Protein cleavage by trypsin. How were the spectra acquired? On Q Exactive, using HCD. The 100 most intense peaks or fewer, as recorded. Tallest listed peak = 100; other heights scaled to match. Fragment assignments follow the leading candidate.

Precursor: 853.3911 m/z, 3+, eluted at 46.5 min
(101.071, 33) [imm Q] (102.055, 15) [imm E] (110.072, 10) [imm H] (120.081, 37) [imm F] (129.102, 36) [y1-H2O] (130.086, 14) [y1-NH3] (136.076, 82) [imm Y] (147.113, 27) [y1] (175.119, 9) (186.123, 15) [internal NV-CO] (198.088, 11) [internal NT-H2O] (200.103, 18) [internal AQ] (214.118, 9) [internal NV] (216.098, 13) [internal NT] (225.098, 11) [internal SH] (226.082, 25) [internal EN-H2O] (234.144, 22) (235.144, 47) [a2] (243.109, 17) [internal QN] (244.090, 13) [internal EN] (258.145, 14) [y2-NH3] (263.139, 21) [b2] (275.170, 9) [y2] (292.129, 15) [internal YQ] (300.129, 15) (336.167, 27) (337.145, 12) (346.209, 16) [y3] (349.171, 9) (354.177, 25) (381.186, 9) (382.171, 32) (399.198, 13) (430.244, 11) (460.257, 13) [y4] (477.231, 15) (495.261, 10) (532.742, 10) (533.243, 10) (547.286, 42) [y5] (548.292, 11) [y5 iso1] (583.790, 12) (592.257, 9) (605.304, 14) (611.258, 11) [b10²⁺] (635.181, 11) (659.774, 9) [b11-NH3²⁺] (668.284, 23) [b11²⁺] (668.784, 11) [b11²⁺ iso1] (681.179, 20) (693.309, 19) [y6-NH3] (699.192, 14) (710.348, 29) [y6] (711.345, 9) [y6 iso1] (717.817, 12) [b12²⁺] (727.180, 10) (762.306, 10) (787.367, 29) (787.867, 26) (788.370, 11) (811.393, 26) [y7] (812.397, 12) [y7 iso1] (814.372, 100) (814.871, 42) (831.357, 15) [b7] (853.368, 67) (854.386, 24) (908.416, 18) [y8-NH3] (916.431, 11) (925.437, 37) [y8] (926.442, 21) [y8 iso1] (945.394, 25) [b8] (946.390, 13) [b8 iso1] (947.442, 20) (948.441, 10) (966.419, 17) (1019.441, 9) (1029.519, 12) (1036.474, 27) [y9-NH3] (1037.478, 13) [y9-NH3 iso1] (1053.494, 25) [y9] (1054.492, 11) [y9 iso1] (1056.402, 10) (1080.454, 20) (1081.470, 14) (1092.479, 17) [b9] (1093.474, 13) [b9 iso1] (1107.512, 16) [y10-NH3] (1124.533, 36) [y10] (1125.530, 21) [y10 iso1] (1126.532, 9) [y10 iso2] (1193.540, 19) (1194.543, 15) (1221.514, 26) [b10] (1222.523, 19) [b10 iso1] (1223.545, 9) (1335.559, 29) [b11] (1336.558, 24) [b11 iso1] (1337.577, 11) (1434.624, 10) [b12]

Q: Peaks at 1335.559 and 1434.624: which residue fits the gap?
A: The separation is 99.065, consistent with valine (V) at residue mass 99.068.

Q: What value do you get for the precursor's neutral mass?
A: 2557.151 Da, the result of (m/z minus 1.00728) times 3.

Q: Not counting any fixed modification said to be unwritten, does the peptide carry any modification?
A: Negative.

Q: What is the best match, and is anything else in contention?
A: VYQTSHDNFENVAQNTYSNAQK (0.99)

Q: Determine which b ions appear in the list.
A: b2, b7, b8, b9, b10, b11 and b12.

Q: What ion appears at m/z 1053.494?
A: It is y9 at m/z 1053.494: the last 9 residues (QNTYSNAQK), charge 1+.